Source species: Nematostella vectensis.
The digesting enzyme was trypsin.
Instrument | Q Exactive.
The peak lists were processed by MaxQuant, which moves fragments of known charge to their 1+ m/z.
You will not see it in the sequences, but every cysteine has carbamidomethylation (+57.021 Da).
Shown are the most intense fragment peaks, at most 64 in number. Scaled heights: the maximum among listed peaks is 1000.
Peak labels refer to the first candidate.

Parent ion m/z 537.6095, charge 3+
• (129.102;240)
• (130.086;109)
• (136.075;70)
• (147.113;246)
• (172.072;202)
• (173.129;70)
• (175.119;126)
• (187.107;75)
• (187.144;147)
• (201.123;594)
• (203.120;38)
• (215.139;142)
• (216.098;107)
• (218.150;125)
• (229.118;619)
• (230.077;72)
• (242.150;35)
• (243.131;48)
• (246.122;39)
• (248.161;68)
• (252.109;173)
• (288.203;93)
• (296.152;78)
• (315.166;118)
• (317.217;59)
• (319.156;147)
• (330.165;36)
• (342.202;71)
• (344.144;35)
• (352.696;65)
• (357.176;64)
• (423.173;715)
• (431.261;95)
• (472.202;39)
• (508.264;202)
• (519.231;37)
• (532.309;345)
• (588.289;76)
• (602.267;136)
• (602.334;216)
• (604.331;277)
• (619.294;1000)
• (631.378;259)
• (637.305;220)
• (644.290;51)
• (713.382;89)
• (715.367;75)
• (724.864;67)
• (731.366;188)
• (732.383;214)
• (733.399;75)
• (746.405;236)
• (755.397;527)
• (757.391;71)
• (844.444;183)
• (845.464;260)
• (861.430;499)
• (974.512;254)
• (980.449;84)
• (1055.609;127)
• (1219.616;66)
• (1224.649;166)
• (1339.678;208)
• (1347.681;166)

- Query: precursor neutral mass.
  With 1.00728 as the proton mass, (m/z − 1.00728) × 3 = 1609.807 Da.

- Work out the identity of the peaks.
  {"y1": 147.113, "y2": 218.150, "y3": 317.217, "y4": 431.261, "y5": 532.309, "y6": 631.378, "y7": 746.405, "y8": 861.430, "y9": 974.512, "b2": 252.109, "b4": 423.173, "b6": 637.305, "b6^2": 319.156, "b9": 980.449, "y1-H2O": 129.102, "y1-NH3": 130.086, "y2-NH3": 201.123, "b5-NH3": 519.231, "b6-H2O": 619.294, "b7-H2O": 732.383, "internal NG": 172.072, "internal IT-CO": 187.144, "internal IT": 215.139, "internal TN": 216.098, "internal LD": 229.118, "internal VTN": 315.166, "internal TLD": 330.165, "internal LDD": 344.144}

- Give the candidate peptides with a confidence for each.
  HNGNITLDDVTNVAK
Conf.: 0.99